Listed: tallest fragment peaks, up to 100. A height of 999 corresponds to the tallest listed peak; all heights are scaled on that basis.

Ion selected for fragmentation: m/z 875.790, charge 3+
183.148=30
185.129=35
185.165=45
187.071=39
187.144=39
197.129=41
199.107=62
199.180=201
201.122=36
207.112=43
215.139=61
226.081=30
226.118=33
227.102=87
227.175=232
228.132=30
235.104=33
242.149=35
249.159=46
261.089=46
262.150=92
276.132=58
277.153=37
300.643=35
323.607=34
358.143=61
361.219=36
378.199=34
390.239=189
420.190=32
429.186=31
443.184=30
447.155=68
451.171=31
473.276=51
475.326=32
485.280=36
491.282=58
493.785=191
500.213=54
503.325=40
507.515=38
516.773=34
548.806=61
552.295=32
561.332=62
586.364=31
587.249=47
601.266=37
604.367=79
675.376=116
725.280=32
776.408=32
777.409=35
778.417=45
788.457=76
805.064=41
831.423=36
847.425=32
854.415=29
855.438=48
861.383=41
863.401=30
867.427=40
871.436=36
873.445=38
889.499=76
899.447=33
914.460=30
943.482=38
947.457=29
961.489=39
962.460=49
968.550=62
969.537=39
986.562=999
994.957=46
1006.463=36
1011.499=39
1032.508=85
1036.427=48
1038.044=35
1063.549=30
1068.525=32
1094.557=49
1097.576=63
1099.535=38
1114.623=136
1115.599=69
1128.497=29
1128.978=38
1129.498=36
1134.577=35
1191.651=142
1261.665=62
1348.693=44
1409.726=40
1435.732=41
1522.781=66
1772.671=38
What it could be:
  ILYITPEMAASSSFQPTLNSLVSR - 0.99
Mods: none
Formula: C117H189N29O37S
Monoisotopic mass: 2624.3520 Da
Intensity explained: 63%
Bond coverage: 16 of 23
Protein: ATP-dependent DNA helicase Q5 (RECQL5, O94762)
Position in protein: 125-148
Neutral mass: 2624.348 Da
Residues the ladder does not order: P6-M8, S20-L21, S23-R24
Assigned peaks:
int IT-CO: 187.14
int IT-H2O: 197.13
int TP: 199.11
a_2: 199.18
int SL: 201.12
int IT: 215.14
int QP: 226.12
int PE: 227.10
b_2: 227.18
int LN: 228.13
int LY-CO: 249.16
int EM: 261.09
y_2: 262.15
int FQ: 276.13
int LY: 277.15
int PEM: 358.14
y_3: 361.22
int YIT: 378.20
b_3: 390.24
a_4: 475.33
int LYIT: 491.28
y_9^2: 493.79
int PEMAA: 500.21
b_4: 503.33
y_10-H2O^2: 548.81
y_5: 561.33
b_5-H2O: 586.36
int PEMAAS: 587.25
b_5: 604.37
y_6: 675.38
y_7: 788.46
y_8: 889.50
b_8-H2O: 943.48
b_8: 961.49
y_9-H2O: 968.55
y_9-NH3: 969.54
y_9: 986.56
y_19^2: 1011.50
y_10-NH3: 1097.58
y_10: 1114.62
y_11: 1261.67
y_13: 1435.73
y_14: 1522.78

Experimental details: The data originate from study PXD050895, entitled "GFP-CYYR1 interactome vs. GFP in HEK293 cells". Biological source: Homo sapiens. GFP-Trap pull-down from transfected HEK293 lysates, on-bead trypsin/LysC digestion, C18 StageTip desalting; nanoLC (50 cm C18, 91 min gradient) on Q Exactive HF-X, data-dependent top-20 HCD, label-free quantification. Sample details: strain: HEK293; material: cell lysate; extract: GFP-Trap affinity pull-down. The peptides result from digestion with trypsin. Instrument = Q Exactive HF-X; fragmentation = HCD.